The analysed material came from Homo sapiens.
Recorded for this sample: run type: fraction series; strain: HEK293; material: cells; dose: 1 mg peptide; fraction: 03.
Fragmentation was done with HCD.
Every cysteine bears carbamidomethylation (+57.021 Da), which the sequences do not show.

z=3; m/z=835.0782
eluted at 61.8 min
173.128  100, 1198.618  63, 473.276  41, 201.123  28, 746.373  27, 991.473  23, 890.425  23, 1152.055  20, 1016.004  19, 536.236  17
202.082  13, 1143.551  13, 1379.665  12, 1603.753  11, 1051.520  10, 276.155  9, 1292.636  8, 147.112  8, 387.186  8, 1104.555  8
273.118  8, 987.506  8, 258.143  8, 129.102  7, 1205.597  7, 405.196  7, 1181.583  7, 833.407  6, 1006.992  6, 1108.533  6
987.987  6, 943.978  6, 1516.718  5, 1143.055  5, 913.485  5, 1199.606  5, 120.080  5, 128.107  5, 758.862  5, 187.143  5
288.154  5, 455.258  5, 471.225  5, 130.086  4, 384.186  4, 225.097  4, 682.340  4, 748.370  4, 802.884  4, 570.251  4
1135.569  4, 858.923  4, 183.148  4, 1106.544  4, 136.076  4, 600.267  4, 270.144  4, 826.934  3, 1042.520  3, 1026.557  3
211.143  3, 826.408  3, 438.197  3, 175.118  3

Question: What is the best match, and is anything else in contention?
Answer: SISNAGSGLLSHSSTLTGSPIMEEK
Confidence: confident, 99%

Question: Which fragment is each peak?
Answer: y1+ +K at 147.11, y2+ +E at 276.16, y3+ +E at 405.20, y4+ +M at 536.24, y6+ +PI at 746.37, y7+ +S at 833.41, y8+ +G at 890.43, y9+ +T at 991.47, y10+ +L at 1104.56, y11+ +T at 1205.60, y12+ +S at 1292.64, y13+ +S at 1379.67, y14+ +H at 1516.72, y14++ at 758.86, y15+ +S at 1603.75, y16++ +L at 858.92, y18++ +GL at 943.98, y20++ +GS at 1016.00, y21++ +A at 1051.52, y22++ +N at 1108.53, y23++ +S at 1152.06, b2+ +SI at 201.12, b3+ +S at 288.15, b11+ at 987.51, y1-H2O+ at 129.10, y1-NH3+ at 130.09, y2-H2O+ at 258.14, y3-H2O+ at 387.19, y20-H2O++ at 1006.99, y21-H2O++ at 1042.52, y23-H2O++ at 1143.06, y23-NH3++ at 1143.55, y24-H2O++ at 1199.61, b3-H2O+ at 270.14, b4-H2O+ at 384.19, b12-H2O+ at 1106.54, b16-NH3++ at 748.37, a2+ at 173.13, internal-PI-CO at 183.15, internal-SN at 202.08, internal-PI at 211.14, internal-SH at 225.10, internal-SNA at 273.12, internal-PIME at 471.23, internal-PIMEE at 600.27